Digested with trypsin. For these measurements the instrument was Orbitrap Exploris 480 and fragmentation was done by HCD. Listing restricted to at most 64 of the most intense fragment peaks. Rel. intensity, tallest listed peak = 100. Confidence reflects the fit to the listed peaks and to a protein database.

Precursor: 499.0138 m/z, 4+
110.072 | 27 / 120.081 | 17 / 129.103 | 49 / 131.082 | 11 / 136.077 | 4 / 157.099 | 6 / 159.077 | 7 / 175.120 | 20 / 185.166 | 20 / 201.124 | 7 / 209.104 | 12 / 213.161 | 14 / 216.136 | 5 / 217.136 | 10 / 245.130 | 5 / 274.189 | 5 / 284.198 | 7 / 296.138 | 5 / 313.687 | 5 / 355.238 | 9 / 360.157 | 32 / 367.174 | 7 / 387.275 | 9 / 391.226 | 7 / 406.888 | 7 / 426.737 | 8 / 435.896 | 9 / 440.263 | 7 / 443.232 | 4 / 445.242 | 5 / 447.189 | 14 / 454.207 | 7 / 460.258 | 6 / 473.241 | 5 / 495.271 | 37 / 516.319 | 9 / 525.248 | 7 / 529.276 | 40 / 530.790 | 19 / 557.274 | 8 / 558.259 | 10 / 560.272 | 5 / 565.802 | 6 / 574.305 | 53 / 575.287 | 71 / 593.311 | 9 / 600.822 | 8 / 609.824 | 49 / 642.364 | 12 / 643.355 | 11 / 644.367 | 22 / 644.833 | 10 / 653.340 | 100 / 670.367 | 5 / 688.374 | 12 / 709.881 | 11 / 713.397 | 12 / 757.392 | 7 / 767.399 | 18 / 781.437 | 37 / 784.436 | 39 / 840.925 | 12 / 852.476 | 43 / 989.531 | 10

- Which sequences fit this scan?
  KSPFDISASAHAHQELVR
Match confidence: high, 99%

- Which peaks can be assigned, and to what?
    653.340 y12^2+
  575.287 b5
  574.305 y10^2+
  609.824 y11^2+
  852.476 y7
  495.271 y8^2+
  781.437 y6
  360.157 int PFD
  110.072 Imm-H
  644.367 y5
  175.120 y1
  185.166 int LV-CO
  530.790 y9^2+
  767.399 y14^2+
  120.081 Imm-F
  447.189 int SPFD
  213.161 int LV
  688.374 b6
  840.925 y15^2+
  209.104 int AH
  709.881 y13^2+
  131.082 int SA-CO
  217.136 int PF-CO
  644.833 y12-NH3^2+
  989.531 y8
  558.259 b5-NH3
  435.896 y12^3+
  593.311 y16^3+
  387.275 y3
  516.319 y4
  557.274 b5-H2O
  426.737 y7^2+
  600.822 y11-H2O^2+
  406.888 y11^3+
  391.226 y6^2+
  757.392 b7-H2O
  201.124 int IS
  159.077 int SA
  367.174 int ASAH
  460.258 b4
  157.099 b3^2+
  245.130 int PF
  216.136 b2
  670.367 b6-H2O
  313.687 y5-H2O^2+
  473.241 int PFDI
  274.189 y2
  296.138 int SAH
  560.272 int PFDIS
  443.232 b4-NH3

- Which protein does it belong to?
  Ech hydrogenase subunit EchB (C3Y92_19030, A0A4P6I586, Solidesulfovibrio carbinolicus), residues 177 to 194.

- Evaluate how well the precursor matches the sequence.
  Taking 499.0117 as the calculated m/z, the error equals +4.2 ppm.